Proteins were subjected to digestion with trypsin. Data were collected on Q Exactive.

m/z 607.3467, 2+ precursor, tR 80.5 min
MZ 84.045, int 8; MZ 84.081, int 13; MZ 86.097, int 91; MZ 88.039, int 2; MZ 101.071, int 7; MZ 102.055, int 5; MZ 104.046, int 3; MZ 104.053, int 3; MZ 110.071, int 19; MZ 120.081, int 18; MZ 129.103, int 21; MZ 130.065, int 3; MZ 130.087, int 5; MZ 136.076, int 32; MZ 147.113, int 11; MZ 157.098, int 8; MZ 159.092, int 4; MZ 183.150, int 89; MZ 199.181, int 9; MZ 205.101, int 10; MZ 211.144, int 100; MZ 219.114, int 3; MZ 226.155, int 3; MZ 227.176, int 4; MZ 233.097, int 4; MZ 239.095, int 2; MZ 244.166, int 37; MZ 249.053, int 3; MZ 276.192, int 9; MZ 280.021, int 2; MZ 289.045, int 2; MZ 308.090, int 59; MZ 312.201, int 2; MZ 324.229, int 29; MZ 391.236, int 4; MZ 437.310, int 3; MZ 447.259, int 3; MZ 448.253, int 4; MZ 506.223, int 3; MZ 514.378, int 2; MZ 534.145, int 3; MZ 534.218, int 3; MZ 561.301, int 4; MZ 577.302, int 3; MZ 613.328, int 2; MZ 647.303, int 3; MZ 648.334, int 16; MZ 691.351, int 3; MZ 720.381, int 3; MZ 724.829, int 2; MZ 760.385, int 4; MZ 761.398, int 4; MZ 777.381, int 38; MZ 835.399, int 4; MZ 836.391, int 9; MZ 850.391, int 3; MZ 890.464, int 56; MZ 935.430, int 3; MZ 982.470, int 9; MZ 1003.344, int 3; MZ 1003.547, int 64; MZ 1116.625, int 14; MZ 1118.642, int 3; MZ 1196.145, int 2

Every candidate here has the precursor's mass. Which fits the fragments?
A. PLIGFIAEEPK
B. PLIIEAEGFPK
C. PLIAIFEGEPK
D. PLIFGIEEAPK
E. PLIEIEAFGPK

Option: B; peptide: PLIIEAEGFPK. Match counts for b and y ions: 7 for A, 13 for B, 7 for C, 7 for D and 9 for E.

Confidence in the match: very high
Peak assignments:
| m/z | ion |
|---|---|
| 84.045 | imm(E-H2O) |
| 84.081 | imm(K-NH3) |
| 86.097 | imm(L/I) |
| 102.055 | imm(E) |
| 120.081 | imm(F) |
| 129.103 | y1-H2O+ |
| 130.087 | y1-NH3+ |
| 147.113 | y1+ |
| 183.150 | a2+ |
| 199.181 | internal LI-CO |
| 211.144 | b2+ |
| 226.155 | y2-H2O+ |
| 227.176 | internal LI |
| 244.166 | y2+ |
| 324.229 | b3+ |
| 391.236 | y3+ |
| 437.310 | b4+ |
| 448.253 | y4+ |
| 577.302 | y5+ |
| 648.334 | y6+ |
| 777.381 | y7+ |
| 890.464 | y8+ |
| 1003.547 | y9+ |
| 1116.625 | y10+ |